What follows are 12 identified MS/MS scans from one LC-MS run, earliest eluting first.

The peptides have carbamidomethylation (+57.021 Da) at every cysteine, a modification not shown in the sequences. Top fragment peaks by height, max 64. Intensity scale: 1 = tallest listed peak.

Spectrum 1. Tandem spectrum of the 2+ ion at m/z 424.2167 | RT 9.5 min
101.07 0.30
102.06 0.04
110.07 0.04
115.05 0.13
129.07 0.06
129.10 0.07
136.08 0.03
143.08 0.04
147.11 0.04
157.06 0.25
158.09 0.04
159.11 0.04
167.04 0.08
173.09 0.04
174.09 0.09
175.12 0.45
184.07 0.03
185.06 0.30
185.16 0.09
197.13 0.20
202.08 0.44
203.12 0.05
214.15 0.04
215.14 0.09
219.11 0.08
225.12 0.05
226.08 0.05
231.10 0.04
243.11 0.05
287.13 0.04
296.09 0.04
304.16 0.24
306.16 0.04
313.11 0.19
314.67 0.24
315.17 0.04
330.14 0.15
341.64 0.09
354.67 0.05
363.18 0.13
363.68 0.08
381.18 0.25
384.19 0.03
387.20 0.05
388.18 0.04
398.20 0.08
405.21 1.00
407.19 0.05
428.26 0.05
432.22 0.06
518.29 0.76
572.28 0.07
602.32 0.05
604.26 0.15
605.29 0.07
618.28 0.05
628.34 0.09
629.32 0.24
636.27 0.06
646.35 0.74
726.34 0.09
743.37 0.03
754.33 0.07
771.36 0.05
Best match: SNQLTER
Conf.: secure, 99%
Taxon: Marchantia polymorpha
Labelled peaks: [(405.21, "y3"), (518.29, "y4"), (646.35, "y5"), (175.12, "y1"), (202.08, "b2"), (101.07, "imm. Q"), (185.06, "b2-NH3"), (629.32, "y5-NH3"), (304.16, "y2"), (314.67, "y5-H2O++"), (197.13, "internal LT-H2O"), (313.11, "b3-NH3"), (330.14, "b3"), (215.14, "internal LT"), (628.34, "y5-H2O"), (174.09, "a2"), (387.20, "y3-H2O"), (243.11, "internal NQ"), (388.18, "y3-NH3"), (287.13, "y2-NH3"), (102.06, "imm. E"), (231.10, "internal TE"), (158.09, "y1-NH3"), (184.07, "b2-H2O"), (743.37, "y6-NH3")]

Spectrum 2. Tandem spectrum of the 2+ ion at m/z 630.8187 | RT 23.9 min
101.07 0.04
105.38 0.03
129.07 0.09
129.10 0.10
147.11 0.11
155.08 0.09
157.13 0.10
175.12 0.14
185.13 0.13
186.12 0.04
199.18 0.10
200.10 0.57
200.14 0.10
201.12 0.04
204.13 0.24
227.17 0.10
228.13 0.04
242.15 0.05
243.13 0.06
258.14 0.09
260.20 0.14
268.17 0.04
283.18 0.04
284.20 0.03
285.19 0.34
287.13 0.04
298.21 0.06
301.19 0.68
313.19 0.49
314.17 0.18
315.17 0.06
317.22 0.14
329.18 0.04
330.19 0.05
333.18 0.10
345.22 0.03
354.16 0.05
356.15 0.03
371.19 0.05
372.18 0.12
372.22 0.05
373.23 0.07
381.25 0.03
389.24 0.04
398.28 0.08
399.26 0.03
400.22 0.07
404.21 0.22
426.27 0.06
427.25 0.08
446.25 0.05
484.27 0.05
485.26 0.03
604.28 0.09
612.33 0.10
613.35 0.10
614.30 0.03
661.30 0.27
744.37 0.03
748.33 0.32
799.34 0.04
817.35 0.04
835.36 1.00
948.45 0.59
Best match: GAAIISSGGGNGGSR
Conf.: secure, 99%
Taxon: Marchantia polymorpha
Labelled peaks: [(835.36, "y10"), (948.45, "y11"), (200.10, "b3"), (313.19, "b4"), (285.19, "a4"), (748.33, "y9"), (661.30, "y8"), (175.12, "y1"), (185.13, "internal AI"), (157.13, "internal AI-CO"), (199.18, "internal II-CO"), (227.17, "internal II"), (604.28, "y7"), (129.07, "b2"), (398.28, "a5"), (426.27, "b5"), (298.21, "internal AII"), (817.35, "y10-H2O"), (101.07, "a2"), (201.12, "internal IS")]

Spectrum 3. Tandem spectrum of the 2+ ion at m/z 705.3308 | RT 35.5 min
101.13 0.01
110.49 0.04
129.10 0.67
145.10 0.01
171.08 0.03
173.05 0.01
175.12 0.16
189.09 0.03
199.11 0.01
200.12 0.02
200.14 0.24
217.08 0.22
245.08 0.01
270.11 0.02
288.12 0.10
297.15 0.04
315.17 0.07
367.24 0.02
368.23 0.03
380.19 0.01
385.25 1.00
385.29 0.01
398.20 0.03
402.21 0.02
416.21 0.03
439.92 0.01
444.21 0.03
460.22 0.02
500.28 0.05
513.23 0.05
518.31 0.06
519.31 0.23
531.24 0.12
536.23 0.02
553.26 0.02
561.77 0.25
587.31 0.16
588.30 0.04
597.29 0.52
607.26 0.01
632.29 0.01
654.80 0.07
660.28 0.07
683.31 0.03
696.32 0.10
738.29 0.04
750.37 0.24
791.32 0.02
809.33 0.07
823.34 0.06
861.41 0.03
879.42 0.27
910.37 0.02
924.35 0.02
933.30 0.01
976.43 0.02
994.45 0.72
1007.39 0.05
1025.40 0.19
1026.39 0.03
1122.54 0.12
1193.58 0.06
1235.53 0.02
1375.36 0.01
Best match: TDAKDEYSDPIR
Conf.: secure, 99%
Labelled peaks: [(385.25, "y3"), (994.45, "y8"), (597.29, "y10++"), (879.42, "y7"), (561.77, "y9++"), (200.14, "internal AK"), (750.37, "y6"), (217.08, "b2"), (1025.40, "b9"), (175.12, "y1"), (587.31, "y5"), (1122.54, "y9"), (531.24, "b5"), (288.12, "b3"), (696.32, "prec-H2O++"), (660.28, "b6"), (315.17, "internal DAK"), (654.80, "y11++"), (1193.58, "y10"), (823.34, "b7"), (513.23, "b5-H2O"), (1007.39, "b9-H2O"), (500.28, "y4"), (416.21, "b4"), (189.09, "a2"), (398.20, "b4-H2O"), (861.41, "y7-H2O"), (368.23, "y3-NH3"), (444.21, "internal AKDE"), (553.26, "y9-NH3++"), (270.11, "b3-H2O"), (367.24, "y3-H2O"), (976.43, "y8-H2O"), (1235.53, "b11"), (536.23, "internal KDEY"), (632.29, "a6"), (245.08, "internal DE")]

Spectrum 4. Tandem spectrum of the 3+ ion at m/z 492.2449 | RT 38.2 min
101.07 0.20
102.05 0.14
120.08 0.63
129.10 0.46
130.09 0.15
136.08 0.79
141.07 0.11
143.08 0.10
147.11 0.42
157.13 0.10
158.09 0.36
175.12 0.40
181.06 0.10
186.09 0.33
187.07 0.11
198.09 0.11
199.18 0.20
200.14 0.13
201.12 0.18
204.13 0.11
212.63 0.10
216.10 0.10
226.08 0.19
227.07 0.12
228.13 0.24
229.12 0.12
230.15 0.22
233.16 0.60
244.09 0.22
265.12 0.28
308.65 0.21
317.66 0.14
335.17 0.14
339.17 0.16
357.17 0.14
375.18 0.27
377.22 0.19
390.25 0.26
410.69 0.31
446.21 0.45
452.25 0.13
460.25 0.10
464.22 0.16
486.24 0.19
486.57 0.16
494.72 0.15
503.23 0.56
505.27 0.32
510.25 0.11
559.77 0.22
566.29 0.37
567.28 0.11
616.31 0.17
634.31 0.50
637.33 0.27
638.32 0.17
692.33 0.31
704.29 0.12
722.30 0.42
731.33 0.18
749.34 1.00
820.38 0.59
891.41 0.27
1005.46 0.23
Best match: QDLINAADEDSKR
Conf.: secure, 99%
Taxon: Marchantia polymorpha
Labelled peaks: [(749.34, "y6"), (820.38, "y7"), (503.23, "y9++"), (634.31, "y5"), (446.21, "y8++"), (175.12, "y1"), (566.29, "b5-H2O"), (158.09, "y1-NH3"), (186.09, "internal NA"), (505.27, "y4"), (410.69, "y7++"), (891.41, "y8"), (637.33, "b6-H2O"), (375.18, "y6++"), (390.25, "y3"), (228.13, "internal IN"), (1005.46, "y9"), (244.09, "b2"), (559.77, "y10++"), (308.65, "y5-H2O++"), (101.07, "a1"), (486.24, "prec-H2O+++"), (226.08, "b2-H2O"), (731.33, "y6-H2O"), (201.12, "internal DL-CO"), (638.32, "b6-NH3"), (339.17, "b3-H2O"), (486.57, "prec-NH3+++"), (494.72, "y9-NH3++"), (102.05, "imm. E"), (357.17, "b3"), (317.66, "y5++"), (452.25, "b4-H2O"), (200.14, "internal IN-CO"), (229.12, "internal DL"), (227.07, "b2-NH3"), (187.07, "internal AD"), (567.28, "b5-NH3"), (216.10, "a2"), (143.08, "internal AA")]

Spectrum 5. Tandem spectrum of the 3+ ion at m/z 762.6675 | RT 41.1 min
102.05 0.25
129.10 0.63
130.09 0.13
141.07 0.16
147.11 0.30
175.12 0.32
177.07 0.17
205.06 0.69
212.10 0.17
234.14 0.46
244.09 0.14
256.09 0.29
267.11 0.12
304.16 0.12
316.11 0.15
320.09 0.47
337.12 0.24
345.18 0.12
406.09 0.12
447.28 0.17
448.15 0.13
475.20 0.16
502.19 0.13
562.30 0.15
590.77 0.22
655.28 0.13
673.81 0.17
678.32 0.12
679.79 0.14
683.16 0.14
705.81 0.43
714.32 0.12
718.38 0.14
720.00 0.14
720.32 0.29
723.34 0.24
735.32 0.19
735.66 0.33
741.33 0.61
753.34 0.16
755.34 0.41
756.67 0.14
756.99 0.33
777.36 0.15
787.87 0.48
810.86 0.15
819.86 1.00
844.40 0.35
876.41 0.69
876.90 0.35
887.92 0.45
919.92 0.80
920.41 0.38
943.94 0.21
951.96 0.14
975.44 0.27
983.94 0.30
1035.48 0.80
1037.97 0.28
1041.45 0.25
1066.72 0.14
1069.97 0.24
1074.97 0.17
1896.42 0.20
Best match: M[Oxidation]GDQSIEVTEEM[Oxidation]RDAAQESK
Conf.: secure, 99%
Labelled peaks: [(819.86, "y14++"), (919.92, "y16++"), (876.41, "y15++"), (205.06, "b2"), (129.10, "y1-H2O"), (741.33, "prec-CH4SO+++"), (787.87, "y14-CH4SO++"), (320.09, "b3"), (234.14, "y2"), (887.92, "y16-CH4SO++"), (705.81, "y12++"), (755.34, "y13++"), (844.40, "y15-CH4SO++"), (756.99, "prec-NH3+++"), (983.94, "y17++"), (147.11, "y1"), (256.09, "b3-CH4SO"), (975.44, "y17-NH3++"), (1041.45, "y18++"), (102.05, "imm. E"), (1069.97, "y19++"), (590.77, "y10++"), (673.81, "y12-CH4SO++"), (177.07, "a2"), (141.07, "b2-CH4SO"), (810.86, "y14-H2O++"), (244.09, "internal DQ"), (756.67, "prec-H2O+++"), (130.09, "y1-NH3"), (448.15, "b4"), (655.28, "y11++"), (345.18, "y3-H2O")]

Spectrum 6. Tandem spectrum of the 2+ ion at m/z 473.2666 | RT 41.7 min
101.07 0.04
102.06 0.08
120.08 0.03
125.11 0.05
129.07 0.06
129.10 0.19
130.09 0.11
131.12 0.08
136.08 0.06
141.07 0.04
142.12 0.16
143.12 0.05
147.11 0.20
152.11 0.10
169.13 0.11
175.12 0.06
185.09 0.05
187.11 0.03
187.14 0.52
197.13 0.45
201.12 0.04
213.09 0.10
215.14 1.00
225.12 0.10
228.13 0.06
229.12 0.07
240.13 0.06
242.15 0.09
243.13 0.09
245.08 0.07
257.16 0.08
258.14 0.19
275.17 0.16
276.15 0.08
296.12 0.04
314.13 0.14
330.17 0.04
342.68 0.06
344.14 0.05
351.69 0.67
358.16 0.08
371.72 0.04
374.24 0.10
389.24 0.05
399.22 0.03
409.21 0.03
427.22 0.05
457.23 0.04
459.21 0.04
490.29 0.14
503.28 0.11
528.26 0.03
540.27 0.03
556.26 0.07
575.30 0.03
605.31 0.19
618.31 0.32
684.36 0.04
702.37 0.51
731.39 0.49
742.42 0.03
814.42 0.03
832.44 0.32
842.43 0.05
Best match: LTIDEVQK
Conf.: secure, 99%
Labelled peaks: [(215.14, "b2"), (187.14, "a2"), (731.39, "y6"), (197.13, "b2-H2O"), (618.31, "y5"), (832.44, "y7"), (147.11, "y1"), (258.14, "y2-NH3"), (129.10, "y1-H2O"), (275.17, "y2"), (130.09, "y1-NH3"), (503.28, "y4"), (374.24, "y3"), (102.06, "imm. E"), (358.16, "internal IDE"), (257.16, "y2-H2O"), (229.12, "internal ID"), (245.08, "internal DE"), (228.13, "internal VQ"), (344.14, "internal DEV"), (459.21, "internal TIDE"), (101.07, "imm. Q"), (457.23, "internal IDEV"), (330.17, "internal TID"), (201.12, "internal ID-CO"), (814.42, "y7-H2O")]

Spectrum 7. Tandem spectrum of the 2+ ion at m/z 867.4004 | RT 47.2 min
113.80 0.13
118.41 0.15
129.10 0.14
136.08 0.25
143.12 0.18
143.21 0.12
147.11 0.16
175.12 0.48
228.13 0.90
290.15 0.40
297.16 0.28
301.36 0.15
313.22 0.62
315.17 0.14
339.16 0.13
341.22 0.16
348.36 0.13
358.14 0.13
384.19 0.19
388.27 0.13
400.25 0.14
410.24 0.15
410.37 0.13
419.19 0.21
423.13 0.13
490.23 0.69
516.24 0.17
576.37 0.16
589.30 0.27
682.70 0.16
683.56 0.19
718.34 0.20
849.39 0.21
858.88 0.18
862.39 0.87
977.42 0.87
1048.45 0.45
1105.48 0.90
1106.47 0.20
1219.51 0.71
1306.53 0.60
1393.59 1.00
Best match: LGGLSSNGADGSEVAEDR
Conf.: secure, 99%
Taxon: Marchantia polymorpha
Labelled peaks: [(1393.59, "y14"), (228.13, "b3"), (1105.48, "y11"), (977.42, "y9"), (862.39, "y8"), (1219.51, "y12"), (490.23, "y4"), (313.22, "a4"), (1306.53, "y13"), (175.12, "y1"), (1048.45, "y10"), (290.15, "y2"), (589.30, "y5"), (419.19, "y3"), (718.34, "y6"), (143.12, "a2"), (858.88, "prec-NH3++"), (341.22, "b4"), (410.24, "b5-H2O"), (315.17, "internal GGLS")]

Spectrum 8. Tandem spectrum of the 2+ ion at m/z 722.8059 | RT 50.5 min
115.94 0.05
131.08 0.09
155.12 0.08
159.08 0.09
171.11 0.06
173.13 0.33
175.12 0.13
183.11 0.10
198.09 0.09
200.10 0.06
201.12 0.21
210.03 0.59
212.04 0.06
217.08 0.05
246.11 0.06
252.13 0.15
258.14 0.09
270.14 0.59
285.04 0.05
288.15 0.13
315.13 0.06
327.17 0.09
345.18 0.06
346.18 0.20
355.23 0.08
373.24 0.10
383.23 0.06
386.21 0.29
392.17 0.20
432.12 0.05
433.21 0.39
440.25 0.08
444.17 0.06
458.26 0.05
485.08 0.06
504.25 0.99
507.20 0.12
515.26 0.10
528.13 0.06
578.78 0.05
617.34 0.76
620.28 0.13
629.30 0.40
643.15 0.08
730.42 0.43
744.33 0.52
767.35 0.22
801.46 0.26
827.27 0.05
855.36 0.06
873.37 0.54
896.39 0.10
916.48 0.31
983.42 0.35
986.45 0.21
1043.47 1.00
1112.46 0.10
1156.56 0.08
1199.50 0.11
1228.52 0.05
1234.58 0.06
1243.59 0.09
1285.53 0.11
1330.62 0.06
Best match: SGTSESEFLDGCR
Conf.: probable, 90%
Labelled peaks: [(983.42, "y8"), (767.35, "y6"), (392.17, "y3"), (175.12, "y1"), (620.28, "y5"), (507.20, "y4"), (1199.50, "y10"), (1112.46, "y9"), (896.39, "y7"), (246.11, "b3"), (315.13, "b4-H2O"), (444.17, "b5-H2O")]

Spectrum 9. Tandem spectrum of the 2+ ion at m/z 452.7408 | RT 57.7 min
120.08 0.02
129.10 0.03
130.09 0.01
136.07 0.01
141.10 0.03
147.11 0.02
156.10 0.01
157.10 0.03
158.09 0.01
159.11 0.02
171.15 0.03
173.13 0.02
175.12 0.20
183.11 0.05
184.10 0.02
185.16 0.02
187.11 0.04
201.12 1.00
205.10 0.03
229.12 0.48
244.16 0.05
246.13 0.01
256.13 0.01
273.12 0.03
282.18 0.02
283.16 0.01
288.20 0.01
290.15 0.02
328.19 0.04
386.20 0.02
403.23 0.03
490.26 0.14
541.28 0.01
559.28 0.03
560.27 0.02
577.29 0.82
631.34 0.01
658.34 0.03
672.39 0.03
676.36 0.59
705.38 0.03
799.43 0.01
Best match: DLVSSLDR
Conf.: secure, 99%
Labelled peaks: [(201.12, "a2"), (577.29, "y5"), (676.36, "y6"), (229.12, "b2"), (175.12, "y1"), (490.26, "y4"), (328.19, "b3"), (187.11, "internal VS"), (273.12, "y2-NH3"), (403.23, "y3"), (559.28, "y5-H2O"), (658.34, "y6-H2O"), (159.11, "internal VS-CO"), (386.20, "y3-NH3"), (560.27, "y5-NH3"), (290.15, "y2"), (158.09, "y1-NH3")]

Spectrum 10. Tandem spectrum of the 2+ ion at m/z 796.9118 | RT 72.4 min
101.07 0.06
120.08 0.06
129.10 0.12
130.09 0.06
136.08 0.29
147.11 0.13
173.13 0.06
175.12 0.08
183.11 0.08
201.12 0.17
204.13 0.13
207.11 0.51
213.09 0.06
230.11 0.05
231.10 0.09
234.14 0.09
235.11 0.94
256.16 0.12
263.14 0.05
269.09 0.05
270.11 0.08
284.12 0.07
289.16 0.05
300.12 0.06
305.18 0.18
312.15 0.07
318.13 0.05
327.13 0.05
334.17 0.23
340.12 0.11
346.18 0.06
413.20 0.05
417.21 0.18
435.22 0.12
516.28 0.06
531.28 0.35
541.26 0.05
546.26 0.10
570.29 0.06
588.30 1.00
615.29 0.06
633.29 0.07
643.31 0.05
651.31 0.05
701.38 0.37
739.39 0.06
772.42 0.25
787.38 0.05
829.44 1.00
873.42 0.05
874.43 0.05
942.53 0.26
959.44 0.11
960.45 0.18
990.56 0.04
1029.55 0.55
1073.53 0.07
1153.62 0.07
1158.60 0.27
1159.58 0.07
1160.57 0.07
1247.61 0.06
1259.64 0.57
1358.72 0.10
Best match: AYVTESLGAIGPETGK
Conf.: secure, 99%
Labelled peaks: [(588.30, "y6"), (829.44, "y9"), (235.11, "b2"), (1259.64, "y13"), (1029.55, "y11"), (207.11, "a2"), (701.38, "y7"), (531.28, "y5"), (136.08, "imm. Y"), (1158.60, "y12"), (942.53, "y10"), (772.42, "y8"), (334.17, "b3"), (305.18, "y3"), (417.21, "b4-H2O"), (201.12, "internal VT"), (147.11, "y1"), (204.13, "y2"), (435.22, "b4"), (129.10, "y1-H2O"), (1358.72, "y14"), (546.26, "b5-H2O"), (231.10, "internal TE"), (183.11, "internal VT-H2O"), (284.12, "internal GPE"), (633.29, "b6-H2O"), (173.13, "internal VT-CO"), (213.09, "internal TE-H2O"), (130.09, "y1-NH3"), (570.29, "y6-H2O"), (874.43, "b9-H2O"), (263.14, "internal YV")]

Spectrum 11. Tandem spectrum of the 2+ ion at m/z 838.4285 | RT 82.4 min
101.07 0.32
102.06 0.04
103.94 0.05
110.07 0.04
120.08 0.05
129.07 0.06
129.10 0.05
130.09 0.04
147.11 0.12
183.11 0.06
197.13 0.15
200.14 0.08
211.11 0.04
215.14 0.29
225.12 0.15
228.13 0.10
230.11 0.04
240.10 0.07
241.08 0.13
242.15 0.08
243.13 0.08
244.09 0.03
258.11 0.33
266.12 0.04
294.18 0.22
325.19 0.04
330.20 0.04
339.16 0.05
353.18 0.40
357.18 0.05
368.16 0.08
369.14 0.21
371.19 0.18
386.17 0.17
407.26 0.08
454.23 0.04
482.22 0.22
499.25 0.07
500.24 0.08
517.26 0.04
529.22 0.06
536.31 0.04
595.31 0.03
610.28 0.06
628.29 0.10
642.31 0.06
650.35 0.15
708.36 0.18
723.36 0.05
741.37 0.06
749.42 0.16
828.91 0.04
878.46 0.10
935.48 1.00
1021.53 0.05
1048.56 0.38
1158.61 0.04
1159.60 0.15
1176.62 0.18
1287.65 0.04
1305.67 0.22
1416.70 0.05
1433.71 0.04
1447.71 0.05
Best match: EIQEQIGEVNEIFK
Conf.: secure, 99%
Taxon: Marchantia polymorpha
Labelled peaks: [(935.48, "y8"), (353.18, "b3-H2O"), (1048.56, "y9"), (258.11, "internal QE"), (101.07, "imm. Q"), (215.14, "a2"), (294.18, "y2"), (1305.67, "y11"), (482.22, "b4-H2O"), (708.36, "y12-H2O++"), (371.19, "b3"), (1176.62, "y10"), (386.17, "internal QEQ"), (749.42, "y6"), (650.35, "y5"), (1159.60, "y10-NH3"), (225.12, "b2-H2O"), (147.11, "y1"), (628.29, "b5"), (878.46, "y7"), (500.24, "b4"), (407.26, "y3"), (368.16, "internal QEQ-H2O"), (243.13, "b2"), (242.15, "internal IQ"), (240.10, "internal QE-H2O"), (499.25, "internal IQEQ"), (610.28, "b5-H2O"), (741.37, "b6"), (129.10, "y1-H2O"), (1416.70, "y12-NH3"), (357.18, "internal NEI"), (120.08, "imm. F"), (339.16, "internal NEI-H2O"), (723.36, "b6-H2O"), (1287.65, "y11-H2O"), (1433.71, "y12"), (130.09, "y1-NH3"), (536.31, "y4"), (102.06, "a1"), (230.11, "internal QE-CO"), (1158.61, "y10-H2O"), (244.09, "internal NE")]

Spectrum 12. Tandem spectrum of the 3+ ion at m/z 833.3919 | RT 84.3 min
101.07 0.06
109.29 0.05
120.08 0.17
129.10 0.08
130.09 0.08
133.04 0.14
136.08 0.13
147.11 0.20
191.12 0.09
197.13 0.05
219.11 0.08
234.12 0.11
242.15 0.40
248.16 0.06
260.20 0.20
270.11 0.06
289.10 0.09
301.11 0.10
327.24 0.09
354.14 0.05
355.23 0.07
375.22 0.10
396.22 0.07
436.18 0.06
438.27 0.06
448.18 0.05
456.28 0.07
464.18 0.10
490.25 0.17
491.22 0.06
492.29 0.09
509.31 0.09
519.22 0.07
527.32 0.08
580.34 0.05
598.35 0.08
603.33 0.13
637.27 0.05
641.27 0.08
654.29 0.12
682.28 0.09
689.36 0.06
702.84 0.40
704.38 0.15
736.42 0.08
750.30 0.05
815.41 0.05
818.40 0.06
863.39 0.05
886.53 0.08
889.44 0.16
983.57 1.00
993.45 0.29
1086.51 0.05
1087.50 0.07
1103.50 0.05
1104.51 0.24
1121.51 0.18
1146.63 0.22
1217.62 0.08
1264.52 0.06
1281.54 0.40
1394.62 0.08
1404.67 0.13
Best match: AGLLTAADYNNLCQCETLDDIK
Conf.: secure, 99%
Taxon: Marchantia polymorpha
Labelled peaks: [(242.15, "b3"), (1281.54, "y10"), (993.45, "y8"), (147.11, "y1"), (260.20, "y2"), (1121.51, "y9"), (490.25, "y4"), (704.38, "y6"), (133.04, "imm. C(cam)"), (136.08, "imm. Y"), (603.33, "y5"), (375.22, "y3"), (464.18, "internal ADYN"), (327.24, "a4"), (289.10, "internal CQ"), (509.31, "b6-H2O"), (641.27, "y10++"), (1217.62, "b12"), (130.09, "y1-NH3"), (527.32, "b6"), (1394.62, "y11"), (598.35, "b7"), (129.10, "y1-H2O"), (456.28, "b5"), (1087.50, "b11-NH3"), (355.23, "b4"), (1264.52, "y10-NH3"), (438.27, "b5-H2O"), (101.07, "a2"), (580.34, "b7-H2O"), (1103.50, "y9-H2O"), (815.41, "y7-H2O")]

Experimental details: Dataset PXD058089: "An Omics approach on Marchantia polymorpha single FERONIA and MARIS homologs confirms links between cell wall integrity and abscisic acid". Species of origin: Marchantia polymorpha. Thalli with rhizoids ground, urea/DTT extraction, chloroform-methanol precipitation, trypsin digest; pooled library SCX StageTip fractionation; EASY-nLC 1200 C18 nanoLC, Q Exactive Plus, data-dependent Top15 HCD. Sample conditions: run type: fraction series; material: thallus with rhizoids; pooled conditions: Tak-1, Tak-2, Mpfer-1, Mpmri-1; extract: strong cation exchange fractionation; fraction: SCX fraction 5. Enzyme used for proteolysis: trypsin. Instrument: Q Exactive Plus, HCD.